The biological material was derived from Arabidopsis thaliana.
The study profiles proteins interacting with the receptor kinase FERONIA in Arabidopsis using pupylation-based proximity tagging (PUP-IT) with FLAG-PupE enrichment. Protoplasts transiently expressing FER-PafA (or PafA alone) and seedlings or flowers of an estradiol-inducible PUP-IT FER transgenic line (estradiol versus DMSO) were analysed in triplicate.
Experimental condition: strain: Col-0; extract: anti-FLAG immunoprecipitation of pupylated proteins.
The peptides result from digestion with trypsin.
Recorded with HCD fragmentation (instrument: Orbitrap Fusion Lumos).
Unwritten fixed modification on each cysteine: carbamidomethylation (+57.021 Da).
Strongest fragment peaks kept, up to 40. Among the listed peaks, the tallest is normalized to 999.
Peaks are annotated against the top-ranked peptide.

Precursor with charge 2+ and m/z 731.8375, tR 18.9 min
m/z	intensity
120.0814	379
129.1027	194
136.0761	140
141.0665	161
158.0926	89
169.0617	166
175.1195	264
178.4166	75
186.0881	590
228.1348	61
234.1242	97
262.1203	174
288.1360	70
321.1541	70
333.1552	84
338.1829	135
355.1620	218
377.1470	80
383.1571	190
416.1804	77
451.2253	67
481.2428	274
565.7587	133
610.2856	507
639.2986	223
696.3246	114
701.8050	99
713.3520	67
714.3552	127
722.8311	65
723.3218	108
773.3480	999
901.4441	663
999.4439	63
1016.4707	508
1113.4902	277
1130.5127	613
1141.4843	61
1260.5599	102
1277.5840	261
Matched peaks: 120.0814 imm(F); 136.0761 imm(Y); 158.0926 a2; 169.0617 b2-NH3; 175.1195 y1; 186.0881 b2; 234.1242 int NF-CO; 262.1203 int NF; 321.1541 y2-NH3; 333.1552 b3; 338.1829 y2; 377.1470 int FND; 451.2253 y6^2; 481.2428 y3; 565.7587 y8^2; 610.2856 y4; 639.2986 y9^2; 722.8311 precursor-H2O^2; 723.3218 precursor-NH3^2; 773.3480 y5; 901.4441 y6; 999.4439 y7-NH3; 1016.4707 y7; 1113.4902 y8-NH3; 1130.5127 y8; 1260.5599 y9-NH3; 1277.5840 y9
Match: ANFNDKYEE(+14.02)YR
Estimated confidence: probable
PTMs: methylation on E9; Precursor error: +5.5 ppm; Matched intensity: 82%; Precursor neutral mass: 1461.660 Da; Stretches of unproven order: A1-N2